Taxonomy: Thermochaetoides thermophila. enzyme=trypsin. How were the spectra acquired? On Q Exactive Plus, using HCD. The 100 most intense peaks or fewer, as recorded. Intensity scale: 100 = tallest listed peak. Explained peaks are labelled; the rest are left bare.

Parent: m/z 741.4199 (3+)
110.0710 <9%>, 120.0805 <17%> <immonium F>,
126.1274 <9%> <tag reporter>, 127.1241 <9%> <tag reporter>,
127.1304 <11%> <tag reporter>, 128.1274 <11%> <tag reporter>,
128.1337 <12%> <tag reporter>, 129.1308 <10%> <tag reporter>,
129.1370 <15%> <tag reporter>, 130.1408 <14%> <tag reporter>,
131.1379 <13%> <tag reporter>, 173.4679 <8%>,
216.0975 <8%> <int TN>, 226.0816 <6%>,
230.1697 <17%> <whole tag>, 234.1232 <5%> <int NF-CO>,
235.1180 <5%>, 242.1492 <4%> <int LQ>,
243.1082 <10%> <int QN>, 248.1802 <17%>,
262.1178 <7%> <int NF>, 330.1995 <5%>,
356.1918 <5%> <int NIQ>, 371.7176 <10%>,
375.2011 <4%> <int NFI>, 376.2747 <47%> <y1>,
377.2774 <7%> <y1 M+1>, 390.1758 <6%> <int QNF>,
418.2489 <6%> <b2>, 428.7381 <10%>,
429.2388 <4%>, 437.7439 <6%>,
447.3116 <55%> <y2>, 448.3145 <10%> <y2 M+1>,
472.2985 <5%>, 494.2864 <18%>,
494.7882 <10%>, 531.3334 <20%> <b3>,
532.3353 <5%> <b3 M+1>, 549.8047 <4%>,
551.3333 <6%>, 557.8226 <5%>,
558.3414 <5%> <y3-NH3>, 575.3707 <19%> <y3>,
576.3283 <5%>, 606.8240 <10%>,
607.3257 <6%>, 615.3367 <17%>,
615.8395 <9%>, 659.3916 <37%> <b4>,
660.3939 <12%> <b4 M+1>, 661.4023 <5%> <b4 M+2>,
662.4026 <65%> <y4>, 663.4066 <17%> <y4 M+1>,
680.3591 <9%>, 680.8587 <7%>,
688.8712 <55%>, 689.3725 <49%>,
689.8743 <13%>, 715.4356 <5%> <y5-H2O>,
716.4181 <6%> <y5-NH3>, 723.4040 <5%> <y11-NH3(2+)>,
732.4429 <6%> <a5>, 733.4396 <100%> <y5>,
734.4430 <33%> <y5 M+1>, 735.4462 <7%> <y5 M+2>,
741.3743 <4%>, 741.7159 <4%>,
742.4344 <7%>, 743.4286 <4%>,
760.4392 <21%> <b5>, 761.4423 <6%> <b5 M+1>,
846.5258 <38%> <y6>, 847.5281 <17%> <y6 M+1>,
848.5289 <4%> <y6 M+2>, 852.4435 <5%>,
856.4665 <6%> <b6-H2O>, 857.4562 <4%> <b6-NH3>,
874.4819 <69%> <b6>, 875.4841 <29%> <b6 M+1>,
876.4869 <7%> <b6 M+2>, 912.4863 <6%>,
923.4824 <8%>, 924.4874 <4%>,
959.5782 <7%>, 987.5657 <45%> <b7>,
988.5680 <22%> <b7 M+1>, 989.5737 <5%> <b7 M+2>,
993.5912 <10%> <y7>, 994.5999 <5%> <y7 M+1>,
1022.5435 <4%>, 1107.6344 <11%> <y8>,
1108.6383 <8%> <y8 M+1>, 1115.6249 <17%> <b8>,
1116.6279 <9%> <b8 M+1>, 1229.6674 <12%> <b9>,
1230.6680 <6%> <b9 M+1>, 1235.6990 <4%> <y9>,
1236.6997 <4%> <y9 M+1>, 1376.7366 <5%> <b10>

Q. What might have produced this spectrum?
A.
1) (tmt)-STLQTNIQNFIASQAK(tmt)	high

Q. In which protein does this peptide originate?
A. Glucoamylase (CTHT_0002240, G0RZA2, Chaetomium thermophilum), residues 139 to 154.

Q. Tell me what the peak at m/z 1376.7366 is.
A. The identity of the m/z 1376.7366 peak is b10: the first 10 residues (STLQTNIQNF), charge 1+.

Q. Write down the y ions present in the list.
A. y1, y2, y3, y4, y5, y6, y7, y8 and y9.

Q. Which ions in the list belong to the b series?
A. b2, b3, b4, b5, b6, b7, b8, b9 and b10.